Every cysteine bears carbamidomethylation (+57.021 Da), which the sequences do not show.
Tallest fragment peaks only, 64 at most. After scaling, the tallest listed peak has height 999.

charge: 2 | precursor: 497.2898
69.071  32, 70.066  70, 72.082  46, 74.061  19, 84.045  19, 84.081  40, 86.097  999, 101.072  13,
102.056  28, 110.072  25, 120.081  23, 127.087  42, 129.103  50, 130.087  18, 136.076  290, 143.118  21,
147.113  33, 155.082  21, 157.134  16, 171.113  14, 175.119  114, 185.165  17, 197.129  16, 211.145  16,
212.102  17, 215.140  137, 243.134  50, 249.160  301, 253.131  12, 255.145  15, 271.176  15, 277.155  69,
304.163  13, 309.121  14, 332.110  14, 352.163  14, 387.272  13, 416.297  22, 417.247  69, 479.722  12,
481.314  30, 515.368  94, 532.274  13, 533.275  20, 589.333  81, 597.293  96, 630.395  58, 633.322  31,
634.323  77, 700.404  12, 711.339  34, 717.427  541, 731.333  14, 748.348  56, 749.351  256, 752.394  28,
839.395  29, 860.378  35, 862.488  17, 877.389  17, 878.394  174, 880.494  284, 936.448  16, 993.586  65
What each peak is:
mz,ion
147.113,y1 +K
416.297,y3 +LR
515.368,y4 +V
630.395,y5 +D
717.427,y6 +S
880.494,y7 +Y
277.155,b2 +IY
129.103,y1-H2O
130.087,y1-NH3
700.404,y6-NH3
862.488,y7-H2O
249.160,a2
72.082,imm. V
84.081,imm. K-NH3
86.097,imm. L/I
136.076,imm. Y
Interpretation: IYSDVLRK
Conf.: secure
Alternatives: none found
Calculated monoisotopic mass: 992.5655 Da | Bond coverage: 6 of 7 | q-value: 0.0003 | Neutral mass: 992.565 Da

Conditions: Species of origin: Enterobacter cloacae. Sample details: strain: ATCC 23355; material: cell lysate; extract: streptavidin enrichment of click-labelled proteins. The proteins had been digested by trypsin. Run on Q Exactive Plus. Fragments with a clear isotope pattern were recalculated as singly charged ions.